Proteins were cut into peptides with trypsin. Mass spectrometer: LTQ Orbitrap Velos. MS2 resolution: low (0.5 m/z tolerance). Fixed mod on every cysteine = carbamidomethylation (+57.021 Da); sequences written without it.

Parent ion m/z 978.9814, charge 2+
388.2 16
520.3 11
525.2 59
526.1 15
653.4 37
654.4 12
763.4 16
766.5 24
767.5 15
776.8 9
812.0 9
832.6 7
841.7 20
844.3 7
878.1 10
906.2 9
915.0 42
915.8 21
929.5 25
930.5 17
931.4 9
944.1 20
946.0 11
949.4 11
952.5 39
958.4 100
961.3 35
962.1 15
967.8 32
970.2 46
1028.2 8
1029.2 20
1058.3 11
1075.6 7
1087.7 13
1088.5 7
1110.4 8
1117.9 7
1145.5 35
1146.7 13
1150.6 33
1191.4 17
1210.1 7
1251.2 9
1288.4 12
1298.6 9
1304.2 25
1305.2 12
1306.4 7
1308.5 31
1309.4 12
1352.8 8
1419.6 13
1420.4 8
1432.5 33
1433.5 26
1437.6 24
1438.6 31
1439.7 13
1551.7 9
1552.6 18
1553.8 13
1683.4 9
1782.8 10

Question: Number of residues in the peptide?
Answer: Residues: 15.

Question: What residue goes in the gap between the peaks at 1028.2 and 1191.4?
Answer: They sit 163.2 apart, and that matches tyrosine (Y) (residue mass 163.1).

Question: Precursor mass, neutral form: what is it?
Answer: 1955.948 Da, the result of (m/z minus 1.00728) times 2.

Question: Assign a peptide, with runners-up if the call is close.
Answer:
* KFEDEYSEYLKHNVR [99%]

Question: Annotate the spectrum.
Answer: 388.2 = y3 or b3-NH3; 520.3 = b4; 525.2 = y4; 526.1 = y4 isotope; 653.4 = y5; 654.4 = y5 isotope; 766.5 = y6; 832.6 = y13-H2O(2+); 915.0 = y14(2+); 929.5 = y7; 930.5 = y7 isotope; 970.2 = p-H2O(2+); 1028.2 = b8; 1058.3 = y8; 1145.5 = y9; 1146.7 = y9 isotope; 1191.4 = b9; 1308.5 = y10; 1309.4 = y10 isotope; 1419.6 = y11-H2O; 1420.4 = y11-H2O isotope; 1432.5 = b11; 1433.5 = b11 isotope; 1437.6 = y11; 1551.7 = b12-H2O; 1552.6 = y12 or b12-NH3; 1683.4 = b13; 1782.8 = b14

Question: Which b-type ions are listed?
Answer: b4, b8, b9, b11, b13 and b14.

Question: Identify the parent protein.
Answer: Peptidyl-prolyl cis-trans isomerase-like 3 (PPIL3, Q9H2H8), residues 70 to 84.